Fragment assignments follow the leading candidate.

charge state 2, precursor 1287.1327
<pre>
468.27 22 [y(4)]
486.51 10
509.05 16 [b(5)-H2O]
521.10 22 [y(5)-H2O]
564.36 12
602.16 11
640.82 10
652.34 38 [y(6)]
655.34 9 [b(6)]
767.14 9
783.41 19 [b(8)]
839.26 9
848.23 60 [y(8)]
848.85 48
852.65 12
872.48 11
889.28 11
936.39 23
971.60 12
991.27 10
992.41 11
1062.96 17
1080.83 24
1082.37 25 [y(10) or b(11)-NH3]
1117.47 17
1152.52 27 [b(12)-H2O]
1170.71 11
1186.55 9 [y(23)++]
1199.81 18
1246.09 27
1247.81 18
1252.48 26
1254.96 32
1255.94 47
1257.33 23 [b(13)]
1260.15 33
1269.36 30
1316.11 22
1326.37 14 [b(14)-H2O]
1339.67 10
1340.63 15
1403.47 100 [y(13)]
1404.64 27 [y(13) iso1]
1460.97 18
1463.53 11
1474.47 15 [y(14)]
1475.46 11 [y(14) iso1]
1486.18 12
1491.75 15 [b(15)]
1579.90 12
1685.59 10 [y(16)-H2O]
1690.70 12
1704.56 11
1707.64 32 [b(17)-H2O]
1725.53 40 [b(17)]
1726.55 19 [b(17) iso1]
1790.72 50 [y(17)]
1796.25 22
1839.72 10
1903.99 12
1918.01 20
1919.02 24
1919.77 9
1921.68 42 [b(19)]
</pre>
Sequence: SNVLLQGASTQASSM[Oxidation]SM[Oxidation]PVLASFSK (very high)
Mods: oxidation on M15 and oxidation on M17; Precursor error: -0.2 ppm; Explained intensity: 47%; Backbone bonds with an ion: 10 of 24; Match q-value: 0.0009; Protein match: Centriolar coiled-coil protein of 110 kDa (CCP110, O43303)

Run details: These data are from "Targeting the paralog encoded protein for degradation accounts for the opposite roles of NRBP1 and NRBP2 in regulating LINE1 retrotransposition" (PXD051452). The origin of the sample is Homo sapiens. Sample details: strain: MCF-7; material: cells; extract: immunoprecipitate, in-gel trypsin digest. The sample was digested using trypsin. Low-resolution MS/MS; allow 0.5 m/z on fragment masses.